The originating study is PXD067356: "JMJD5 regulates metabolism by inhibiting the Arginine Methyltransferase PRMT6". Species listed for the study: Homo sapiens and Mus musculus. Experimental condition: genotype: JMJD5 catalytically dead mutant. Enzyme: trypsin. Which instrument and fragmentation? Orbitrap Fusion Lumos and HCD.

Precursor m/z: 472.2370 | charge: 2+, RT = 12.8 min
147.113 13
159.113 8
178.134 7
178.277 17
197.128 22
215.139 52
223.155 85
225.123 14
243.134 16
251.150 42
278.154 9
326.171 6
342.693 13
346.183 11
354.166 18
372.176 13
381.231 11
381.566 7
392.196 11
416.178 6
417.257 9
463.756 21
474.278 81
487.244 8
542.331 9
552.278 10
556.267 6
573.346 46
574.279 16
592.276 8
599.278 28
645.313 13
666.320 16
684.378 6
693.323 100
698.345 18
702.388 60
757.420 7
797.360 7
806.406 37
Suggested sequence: HITAENMK
Estimated confidence: 99%
Runners-up: -
PTMs: none
Chemical formula: C39H66N12O13S
Theoretical neutral mass: 942.4593 Da
Precursor mass error: +0.2 ppm
Bonds covered: 6 of 7
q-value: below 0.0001
Source protein: Coiled-coil domain-containing protein 66 (CCDC66, A2RUB6)
Observed mass: 942.459 Da
Residues the ladder does not order: A4-E5
Marked peaks: 147.113 = y1; 278.154 = y2; 392.196 = y3; 592.276 = y5; 693.323 = y6; 806.406 = y7; 251.150 = b2; 552.278 = b5; 666.320 = b6; 797.360 = b7; 223.155 = a2; 416.178 = internal TAEN